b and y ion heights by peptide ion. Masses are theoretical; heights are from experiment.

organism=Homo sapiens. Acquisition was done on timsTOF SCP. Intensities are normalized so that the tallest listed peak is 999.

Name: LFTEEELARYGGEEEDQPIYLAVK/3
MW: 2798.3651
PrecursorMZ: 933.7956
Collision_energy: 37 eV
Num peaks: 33
261.160 256 b2
317.218 430 y3
362.207 415 b3
430.302 297 y4
491.250 394 b4
545.282 676 b9(2+)
593.366 353 y5
620.293 686 b5
626.814 656 b10(2+)
655.325 543 b11(2+)
706.450 271 y6
748.357 702 b13(2+)
749.335 400 b6
774.383 569 y14(2+)
803.503 384 y7
812.878 559 b14(2+)
855.915 256 y15(2+)
862.419 405 b7
877.399 215 b15(2+)
931.561 420 y8
933.456 948 b8
934.913 733 b16(2+)
969.484 999 y17(2+)
998.942 415 b17(2+)
1046.588 379 y9
1089.557 241 b9
1090.547 400 y19(2+)
1104.011 400 b19(2+)
1155.068 599 y20(2+)
1175.631 246 y10
1219.590 220 y21(2+)
1277.603 410 b22(2+)
1624.749 46 b14

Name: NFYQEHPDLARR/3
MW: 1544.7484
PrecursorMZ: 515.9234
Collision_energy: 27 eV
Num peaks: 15
258.174 225 y4(2+)
262.119 212 b2
364.214 261 y6(2+)
402.257 193 y3
425.182 89 b3
432.744 314 y7(2+)
497.265 325 y8(2+)
515.341 119 y4
561.294 456 y9(2+)
630.368 172 y5
642.826 999 y10(2+)
682.283 208 b5
716.360 299 y11(2+)
727.421 146 y6
993.522 204 y8

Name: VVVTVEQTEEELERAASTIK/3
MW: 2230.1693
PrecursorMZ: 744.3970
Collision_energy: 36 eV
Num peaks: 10
298.213 906 b3
399.260 749 b4
498.329 442 b5
738.881 785 y13(2+)
746.452 999 y7
802.910 549 y14(2+)
867.431 578 y15(2+)
916.965 521 y16(2+)
967.489 671 y17(2+)
1017.023 435 y18(2+)

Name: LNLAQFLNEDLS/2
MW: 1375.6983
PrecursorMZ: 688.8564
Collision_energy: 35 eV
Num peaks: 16
228.134 783 b2
334.161 527 y3
341.218 807 b3
412.255 943 b4
463.203 416 y4
540.314 551 b5
577.246 639 y5
687.382 999 b6
690.330 567 y6
800.466 264 b7
837.399 448 y7
914.509 583 b8
965.457 344 y8
1043.552 671 b9
1149.579 224 y10
1158.579 480 b10

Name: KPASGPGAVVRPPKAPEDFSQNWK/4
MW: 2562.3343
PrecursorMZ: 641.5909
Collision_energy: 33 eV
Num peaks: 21
383.216 463 b9(2+)
384.224 838 b4
441.246 845 b5
510.801 830 b11(2+)
575.294 566 y4
575.762 800 y9(2+)
595.320 463 b7
662.326 441 y5
666.357 514 b8
671.901 720 b14(2+)
707.420 962 b15(2+)
765.425 624 b9
809.394 999 y6
820.468 816 b17(2+)
924.421 610 y7
949.500 984 y16(2+)
1013.529 588 y18(2+)
1053.464 382 y8
1134.082 397 y21(2+)
1150.516 279 y9
1169.601 397 y22(2+)

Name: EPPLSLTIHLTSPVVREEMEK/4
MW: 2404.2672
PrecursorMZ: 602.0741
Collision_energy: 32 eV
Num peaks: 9
407.196 697 y3
602.306 999 y10(2+)
652.829 736 y11(2+)
665.281 394 y5
709.371 579 y12(2+)
777.901 309 y13(2+)
834.443 559 y14(2+)
985.025 315 y17(2+)
1554.794 59 y13

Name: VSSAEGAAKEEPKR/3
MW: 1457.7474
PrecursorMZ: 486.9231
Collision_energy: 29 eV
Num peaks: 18
265.158 508 y4(2+)
303.214 297 y2
393.727 511 y6(2+)
400.267 229 y3
401.209 379 b9(2+)
464.764 411 y8(2+)
493.275 361 y9(2+)
529.309 350 y4
557.796 670 y10(2+)
593.315 617 y11(2+)
636.831 488 y12(2+)
658.352 200 y5
680.347 999 y13(2+)
786.447 273 y6
857.484 306 y7
928.521 185 y8
985.543 150 y9
1114.585 191 y10

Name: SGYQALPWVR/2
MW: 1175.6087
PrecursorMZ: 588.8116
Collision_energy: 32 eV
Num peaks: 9
274.187 652 y2
308.124 510 b3
436.183 469 b4
460.267 476 y3
507.220 619 b5
557.319 727 y4
670.404 367 y5
741.441 911 y6
869.499 999 y7

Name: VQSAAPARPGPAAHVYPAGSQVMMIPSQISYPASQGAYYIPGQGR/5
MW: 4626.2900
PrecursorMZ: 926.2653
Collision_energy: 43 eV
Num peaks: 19
232.140 166 y2
386.203 182 b4
477.246 105 y8(2+)
514.273 999 y5
627.357 205 y6
732.865 170 y14(2+)
787.415 211 b16(2+)
790.421 172 y7
871.460 211 b18(2+)
943.487 146 b20(2+)
953.484 51 y8
1007.516 203 b21(2+)
1057.051 120 b22(2+)
1070.526 195 y20(2+)
1081.542 95 y10
1122.571 150 b23(2+)
1188.091 170 b24(2+)
1244.633 130 b25(2+)
1296.633 109 y12